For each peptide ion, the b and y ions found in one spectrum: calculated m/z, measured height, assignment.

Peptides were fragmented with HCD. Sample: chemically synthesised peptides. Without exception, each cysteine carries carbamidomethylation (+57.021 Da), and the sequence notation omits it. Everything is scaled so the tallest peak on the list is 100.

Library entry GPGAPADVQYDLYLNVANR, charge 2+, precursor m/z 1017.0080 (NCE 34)
155.081|28(b2+) 175.119|21(y1+) 212.103|100(b3+) 283.140|69(b4+) 289.162|13(y2+) 360.199|37(y3+) 451.230|16(b6+) 459.267|19(y4+) 566.257|12(b7+) 573.310|42(y5+)
665.325|7(b8+) 686.394|41(y6+) 793.384|3(b9+) 849.458|48(y7+) 875.942|23(y15++) 911.460|2(y16++) 956.447|2(b10+) 962.542|76(y8+) 988.497|2(y18++) 1071.474|3(b11+)
1077.569|59(y9+) 1184.558|1(b12+) 1240.632|83(y10+) 1368.691|85(y11+) 1467.759|47(y12+) 1582.786|34(y13+) 1653.823|19(y14+) 1750.876|73(y15+) 1878.934|8(y17+)

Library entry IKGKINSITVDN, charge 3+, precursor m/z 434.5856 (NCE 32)
133.061|100(y1+) 242.186|10(b2+) 248.088|20(y2+) 299.208|3(b3+) 371.235|4(b7++) 427.303|7(b4+) 427.777|5(b8++) 478.300|10(b9++) 540.387|5(b5+) 654.430|3(b6+)
741.462|16(b7+) 854.546|9(b8+) 955.594|7(b9+)

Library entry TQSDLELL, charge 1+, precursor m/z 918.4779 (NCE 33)
132.102|6(y1+) 230.114|100(b2+) 245.186|10(y2+) 317.146|17(b3+) 432.173|66(b4+) 545.257|29(b5+) 674.299|35(b6+) 787.383|8(b7+)

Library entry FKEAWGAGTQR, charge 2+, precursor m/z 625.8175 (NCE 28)
175.119|4(y1+) 276.171|40(b2+) 303.178|1(y2+) 388.196|1(y7++) 404.225|2(y3+) 405.213|25(b3+) 461.247|12(y4+) 476.250|15(b4+) 532.284|11(y5+) 552.283|35(y10++)
589.305|70(y6+) 662.330|15(b5+) 719.351|3(b6+) 775.385|54(y7+) 790.388|3(b7+) 846.422|52(y8+) 847.410|16(b8+) 975.464|100(y9+) 1076.516|1(b10+)

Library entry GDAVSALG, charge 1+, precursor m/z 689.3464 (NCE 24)
189.123|4(y2+) 244.093|5(b3+) 343.161|12(b4+) 347.193|13(y4+) 430.193|12(b5+) 446.261|3(y5+) 501.230|54(b6+) 517.298|1(y6+) 614.314|100(b7+)

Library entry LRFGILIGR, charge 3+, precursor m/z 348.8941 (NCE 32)
173.116|2(y3++) 175.119|33(y1+) 232.140|59(y2+) 270.192|15(b2+) 345.224|100(y3+) 417.261|4(b3+) 458.309|43(y4+) 466.295|1(y8++) 474.282|65(b4+) 587.366|45(b5+)
700.450|7(b6+)

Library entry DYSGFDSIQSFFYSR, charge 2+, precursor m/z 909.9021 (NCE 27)
175.119|7(y1+) 262.151|24(y2+) 279.098|31(b2+) 366.130|14(b3+) 423.151|9(b4+) 425.214|35(y3+) 570.219|17(b5+) 572.283|40(y4+) 685.246|8(b6+) 698.830|2(y11++)
719.351|26(y5+) 727.341|1(y12++) 770.857|9(y13++) 772.278|10(b7+) 806.383|69(y6+) 852.389|1(y14++) 885.362|6(b8+) 934.442|100(y7+) 1013.421|4(b9+) 1047.526|29(y8+)
1100.453|2(b10+) 1134.558|46(y9+) 1247.521|1(b11+) 1249.585|68(y10+) 1394.590|2(b12+) 1396.653|15(y11+) 1453.675|22(y12+) 1540.707|16(y13+)

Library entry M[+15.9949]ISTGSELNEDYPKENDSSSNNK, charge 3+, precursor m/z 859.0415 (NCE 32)
147.113|6(y1+) 261.127|100(b2+) 261.156|19(y2+) 348.159|34(b3+) 375.199|10(y3+) 449.206|4(b4+) 462.231|14(y4+) 506.228|2(b5+) 549.263|8(y5+) 561.755|4(y10++)
610.281|29(y11++) 636.295|40(y6+) 691.813|16(y12++) 722.303|4(b7+) 749.326|5(y13++) 751.322|11(y7+) 813.848|6(y14++) 865.365|18(y8+) 870.869|23(y15++) 927.411|23(y16++)
991.932|11(y17++) 994.407|20(y9+) 1035.448|14(y18++) 1057.447|2(b19++) 1063.959|39(y19++) 1078.472|4(b10+) 1114.483|29(y20++) 1122.502|12(y10+) 1157.999|69(y21++) 1214.541|4(y22++)
1219.555|85(y11+) 1382.618|23(y12+) 1497.645|14(y13+) 1626.688|8(y14+) 1740.731|10(y15+)

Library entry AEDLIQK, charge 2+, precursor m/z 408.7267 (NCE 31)
147.113|17(y1+) 201.087|49(b2+) 275.171|48(y2+) 316.114|26(b3+) 388.255|29(y3+) 429.198|7(b4+) 501.340|20(y4+) 616.366|100(y5+) 745.409|29(y6+)

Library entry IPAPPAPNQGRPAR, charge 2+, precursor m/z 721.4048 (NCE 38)
175.119|19(y1+) 211.144|18(b2+) 282.181|8(b3+) 343.209|10(y3+) 379.234|4(b4+) 448.246|3(y8++) 532.291|20(y10++) 580.818|100(y11++) 616.336|13(y12++) 664.863|37(y13++)
895.486|14(y8+) 1063.576|20(y10+) 1160.628|13(y11+) 1231.665|6(y12+)

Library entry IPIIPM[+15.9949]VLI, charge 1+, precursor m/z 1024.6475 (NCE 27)
211.144|9(b2+) 324.228|30(b3+) 344.254|1(y3+) 437.312|17(b4+) 491.290|1(y4+) 534.365|1(b5+) 588.343|100(y5+) 681.400|5(b6+) 701.427|10(y6+) 780.469|15(b7+)
893.553|9(b8+) 911.563|5(y8+)

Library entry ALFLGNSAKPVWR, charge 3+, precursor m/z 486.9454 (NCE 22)
185.128|13(b2+) 332.197|5(b3+) 507.778|23(y9++) 557.319|2(y4+) 564.320|26(y10++) 637.854|100(y11++) 694.396|2(y12++)

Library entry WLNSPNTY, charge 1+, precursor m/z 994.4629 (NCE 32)
182.081|5(y1+) 283.129|12(y2+) 300.171|35(b2+) 397.172|11(y3+) 414.214|19(b3+) 494.225|100(y4+) 501.246|14(b4+) 581.257|24(y5+) 695.299|6(y6+) 813.389|7(b7+)

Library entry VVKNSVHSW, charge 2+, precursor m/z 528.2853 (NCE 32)
199.144|33(b2+) 205.097|19(y1+) 292.129|50(y2+) 327.239|1(b3+) 382.724|14(b7++) 426.240|15(b8++) 429.217|62(y7++) 441.282|8(b4+) 478.751|35(y8++) 615.289|18(y5+)
627.382|9(b6+) 729.331|60(y6+) 764.441|15(b7+) 851.473|3(b8+) 857.426|100(y7+) 956.495|12(y8+)